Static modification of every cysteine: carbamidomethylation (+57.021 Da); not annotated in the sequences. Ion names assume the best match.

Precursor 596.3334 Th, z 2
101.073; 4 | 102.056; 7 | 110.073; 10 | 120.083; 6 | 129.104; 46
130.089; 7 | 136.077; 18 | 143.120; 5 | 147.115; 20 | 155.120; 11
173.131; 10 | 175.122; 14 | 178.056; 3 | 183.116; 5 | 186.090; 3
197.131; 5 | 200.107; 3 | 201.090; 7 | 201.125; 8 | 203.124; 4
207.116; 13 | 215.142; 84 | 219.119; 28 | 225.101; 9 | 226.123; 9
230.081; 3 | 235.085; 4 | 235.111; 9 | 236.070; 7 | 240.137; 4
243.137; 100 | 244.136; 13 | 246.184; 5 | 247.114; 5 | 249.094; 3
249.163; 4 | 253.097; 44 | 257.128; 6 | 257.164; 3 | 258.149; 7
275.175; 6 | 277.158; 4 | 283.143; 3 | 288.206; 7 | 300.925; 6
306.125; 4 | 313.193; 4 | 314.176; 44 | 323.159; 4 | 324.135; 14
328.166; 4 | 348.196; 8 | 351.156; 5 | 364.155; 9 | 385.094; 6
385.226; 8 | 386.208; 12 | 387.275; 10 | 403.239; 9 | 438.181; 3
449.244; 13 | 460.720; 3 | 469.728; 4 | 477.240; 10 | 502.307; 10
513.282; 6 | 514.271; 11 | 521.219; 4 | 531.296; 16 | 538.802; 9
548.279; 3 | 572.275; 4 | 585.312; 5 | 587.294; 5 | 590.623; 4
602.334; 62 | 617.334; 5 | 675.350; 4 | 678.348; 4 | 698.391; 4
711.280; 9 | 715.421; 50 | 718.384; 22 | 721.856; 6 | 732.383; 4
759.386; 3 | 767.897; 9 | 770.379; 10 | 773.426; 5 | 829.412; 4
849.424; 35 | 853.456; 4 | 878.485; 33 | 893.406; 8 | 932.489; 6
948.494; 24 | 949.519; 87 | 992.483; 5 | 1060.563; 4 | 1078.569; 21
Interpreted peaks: 147.115 [y1 +K], 275.175 [y2 +Q], 403.239 [y3 +Q], 531.296 [y4 +Q], 602.334 [y5 +A], 715.421 [y6 +L], 878.485 [y7 +Y], 949.519 [y8 +A], 1078.569 [y9 +E], 243.137 [b2 +IE], 314.176 [b3 +A], 477.240 [b4 +Y], 129.104 [y1-18], 130.089 [y1-17], 257.164 [y2-18], 258.149 [y2-17], 385.226 [y3-18], 386.208 [y3-17], 513.282 [y4-18], 514.271 [y4-17], 585.312 [y5-17], 698.391 [y6-17], 932.489 [y8-17], 1060.563 [y9-18], 215.142 [a2], 449.244 [a4], 200.107 [int. AQ], 201.090 [int. EA], 207.116 [int. AY-28], 235.111 [int. AY], 249.163 [int. YL-28], 257.128 [int. QQ], 277.158 [int. YL], 313.193 [int. LAQ], 328.166 [int. AQQ], 348.196 [int. AYL], 364.155 [int. EAY], 101.073 [imm Q], 102.056 [imm E], 136.077 [imm Y]
First choice: IEAYLAQQQK - confident
Elemental formula: C53H86N14O17; Error: +19.0 ppm; Share of listed intensity explained: 61%; Bond coverage: 9 of 9; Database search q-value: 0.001; Protein match: Metallophosphoesterase (RAK27_00075, A0AAW9JTN0)

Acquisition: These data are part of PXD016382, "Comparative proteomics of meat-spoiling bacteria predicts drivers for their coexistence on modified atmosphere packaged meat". Experimental condition: material: bacterial cells; medium: meat simulation medium; time: exponential growth phase. Proteins were subjected to digestion with trypsin. Acquired on Q Exactive HF-X with HCD.